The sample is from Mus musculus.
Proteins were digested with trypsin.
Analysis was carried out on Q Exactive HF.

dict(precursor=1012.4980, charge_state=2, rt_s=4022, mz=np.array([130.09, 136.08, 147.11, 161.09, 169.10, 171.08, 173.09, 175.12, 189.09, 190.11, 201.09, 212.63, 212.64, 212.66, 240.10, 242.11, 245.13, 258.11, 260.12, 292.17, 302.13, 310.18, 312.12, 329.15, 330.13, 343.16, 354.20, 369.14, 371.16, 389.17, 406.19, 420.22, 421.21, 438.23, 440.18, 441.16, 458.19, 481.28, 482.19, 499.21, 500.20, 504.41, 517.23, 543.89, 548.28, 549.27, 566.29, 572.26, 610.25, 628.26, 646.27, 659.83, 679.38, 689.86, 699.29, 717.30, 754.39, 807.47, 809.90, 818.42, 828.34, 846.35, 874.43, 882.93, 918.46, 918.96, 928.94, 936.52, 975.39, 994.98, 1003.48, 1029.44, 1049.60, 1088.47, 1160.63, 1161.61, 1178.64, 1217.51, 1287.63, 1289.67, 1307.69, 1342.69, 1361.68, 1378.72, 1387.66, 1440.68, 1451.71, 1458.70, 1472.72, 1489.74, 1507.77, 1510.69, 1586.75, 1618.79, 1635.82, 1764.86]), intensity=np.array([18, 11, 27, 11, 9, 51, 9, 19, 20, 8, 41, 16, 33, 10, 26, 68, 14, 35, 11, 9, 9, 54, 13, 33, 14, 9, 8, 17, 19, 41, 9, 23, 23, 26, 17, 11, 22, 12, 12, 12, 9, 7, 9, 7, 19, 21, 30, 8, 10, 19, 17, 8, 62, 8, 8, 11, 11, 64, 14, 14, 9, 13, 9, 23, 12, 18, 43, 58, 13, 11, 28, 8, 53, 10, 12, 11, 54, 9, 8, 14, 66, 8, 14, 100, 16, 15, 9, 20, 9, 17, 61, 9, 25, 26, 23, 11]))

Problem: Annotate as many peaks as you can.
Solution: y11 = 1378.72 | b3-H2O = 242.11 | y10 = 1307.69 | y6 = 807.47 | y5 = 679.38 | y12 = 1507.77 | y7 = 936.52 | y2 = 310.18 | y9 = 1178.64 | y8 = 1049.60 | b2-H2O = 171.08 | b4 = 389.17 | int. AE = 201.09 | int. EQ = 258.11 | int. AEQ = 329.15 | y4 = 566.29 | precursor-H2O^2 = 1003.48 | y1 = 147.11 | y3 = 438.23 | y13-NH3 = 1618.79 | int. EQ-H2O = 240.10 | b14 = 1586.75 | y14^2 = 882.93 | y3-H2O = 420.22 | y13 = 1635.82 | y3-NH3 = 421.21 | int. AEQE = 458.19 | y4-NH3 = 549.27 | b2 = 189.09 | b13 = 1458.70 | b4-H2O = 371.16 | y4-H2O = 548.28 | b6-H2O = 628.26 | y15^2 13C = 918.96 | y1-NH3 = 130.09 | b6 = 646.27 | y12-H2O = 1489.74 | b13-H2O = 1440.68 | y11-NH3 = 1361.68 | y13-NH3^2 = 809.90 | int. EAE = 330.13 | y10-H2O = 1289.67 | y13^2 = 818.42 | b9 = 975.39 | b8 = 846.35 | int. EAE-H2O = 312.12 | b5-H2O = 499.21 | y15^2 = 918.46 | y9-H2O = 1160.63 | b3 = 260.12 | b7 = 717.30 | imm. Y = 136.08 | y9-NH3 = 1161.61 | y14 = 1764.86 | y12^2 = 754.39 | a2 = 161.09 | b10 = 1088.47 | b5-NH3 = 500.20 | b5 = 517.23 | b8-H2O = 828.34 | y2-H2O = 292.17 | y14-NH3^2 = 874.43 | b11 = 1217.51 | int. TA = 173.09 | int. TAE = 302.13 | y11^2 = 689.86 | b7-H2O = 699.29

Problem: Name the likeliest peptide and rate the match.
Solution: STAEQEAEELEKLQQYK, confident

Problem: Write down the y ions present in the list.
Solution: y1, y2, y3, y4, y5, y6, y7, y8, y9, y10, y11, y12, y13, y14 and y15.

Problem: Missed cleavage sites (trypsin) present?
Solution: Missed cleavage count: 1; located after K12.

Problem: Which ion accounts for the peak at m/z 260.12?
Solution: What appears at m/z 260.12 is b3, namely the first 3 residues (STA), charge 1+.